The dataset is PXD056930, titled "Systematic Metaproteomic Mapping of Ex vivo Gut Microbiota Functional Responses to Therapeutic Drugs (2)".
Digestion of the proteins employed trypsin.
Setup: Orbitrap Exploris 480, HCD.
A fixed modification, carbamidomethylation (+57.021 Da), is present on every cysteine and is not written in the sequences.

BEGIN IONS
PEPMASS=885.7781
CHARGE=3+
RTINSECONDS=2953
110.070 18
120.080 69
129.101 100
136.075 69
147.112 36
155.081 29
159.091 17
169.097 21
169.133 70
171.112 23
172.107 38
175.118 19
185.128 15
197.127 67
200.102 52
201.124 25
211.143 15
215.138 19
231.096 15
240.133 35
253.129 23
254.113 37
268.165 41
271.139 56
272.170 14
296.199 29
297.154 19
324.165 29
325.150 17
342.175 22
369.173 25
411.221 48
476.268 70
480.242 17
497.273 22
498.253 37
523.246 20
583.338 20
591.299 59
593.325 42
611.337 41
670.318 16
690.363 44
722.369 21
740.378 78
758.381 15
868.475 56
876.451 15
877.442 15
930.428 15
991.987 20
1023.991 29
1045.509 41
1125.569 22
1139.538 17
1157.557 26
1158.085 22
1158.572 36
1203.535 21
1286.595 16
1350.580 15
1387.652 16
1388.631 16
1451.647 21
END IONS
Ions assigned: F immonium = 120.080 | y1-H2O = 129.101 | y1 = 147.112 | a2 = 172.107 | b2 = 200.102 | int. AAP = 240.133 | b3-H2O = 253.129 | b3-NH3 = 254.113 | int. APV = 268.165 | b3 = 271.139 | b4-H2O = 324.165 | b4-NH3 = 325.150 | b4 = 342.175 | int. PAAE = 369.173 | int. PAAEK = 497.273 | y4 = 523.246 | y5 = 670.318 | y7 = 930.428 | y18-CH4SO++ = 991.987 | y18++ = 1023.991 | y21-CH4SO++ = 1125.569 | y21++ = 1157.557 | y10 = 1203.535 | y11-CH4SO = 1286.595 | y11 = 1350.580 | y12-CH4SO = 1387.652 | y12 = 1451.647
Call: QAAAPVAPAAEKVTFSADM[Oxidation]LFNFDK
Confidence: 90%
Lower-ranked matches: -
Mods: oxidation on M19
Molecular formula: C120H183N29O37S
Monoisotopic mass: 2654.3050 Da
Mass error: +2.8 ppm
Backbone bonds with an ion: 11 of 24